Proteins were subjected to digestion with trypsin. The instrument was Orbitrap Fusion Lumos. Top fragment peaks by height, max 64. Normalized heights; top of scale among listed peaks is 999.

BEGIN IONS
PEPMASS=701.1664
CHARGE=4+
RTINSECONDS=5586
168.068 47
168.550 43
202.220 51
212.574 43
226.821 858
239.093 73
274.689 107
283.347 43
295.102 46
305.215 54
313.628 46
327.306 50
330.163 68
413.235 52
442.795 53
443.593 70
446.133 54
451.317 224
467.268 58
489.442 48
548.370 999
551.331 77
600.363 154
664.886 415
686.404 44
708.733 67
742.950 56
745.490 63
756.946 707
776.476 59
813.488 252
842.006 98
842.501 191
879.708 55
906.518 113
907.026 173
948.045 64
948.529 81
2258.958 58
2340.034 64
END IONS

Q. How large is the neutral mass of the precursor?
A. 2800.636 Da, found by subtracting 1.00728 from the m/z and multiplying the difference by 4.

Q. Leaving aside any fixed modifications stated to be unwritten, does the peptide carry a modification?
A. Yes. Reportable: a TMTpro tag on the N-terminus, a TMTpro tag on K2 and a TMTpro tag on K17.

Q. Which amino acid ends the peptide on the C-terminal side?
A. Lysine (K).

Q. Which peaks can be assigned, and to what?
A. y(2) (548.370); b(8)^2 (756.946); b(6)^2 (664.886); b(9)^2 (813.488); y(1) (451.317); b(10)^2+i (842.501); b(11)^2+i (907.026); b(5)^2 (600.363); b(11)^2 (906.518); y(2)^2 (274.689); b(10)^2 (842.006); b(12)-17^2 (948.529); internal-TLD (330.163); b(12)-18^2 (948.045); y(4) (776.476); tag ion (305.215); b(2)^2 (442.795); internal-VEAI (413.235)

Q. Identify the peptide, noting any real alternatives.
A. [TMTpro]-FK[TMTpro]ESVEAILGETLDLPK[TMTpro] [confident]

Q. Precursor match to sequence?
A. Against the calculated m/z of 701.1675, the error is -1.5 ppm.

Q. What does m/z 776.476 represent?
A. m/z 776.476 is identified as y(4), representing the last 4 residues (DLPK), charge 1+.

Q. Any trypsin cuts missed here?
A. missed=1; after K2.

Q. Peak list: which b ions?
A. b2, b5, b6, b8, b9, b10 and b11.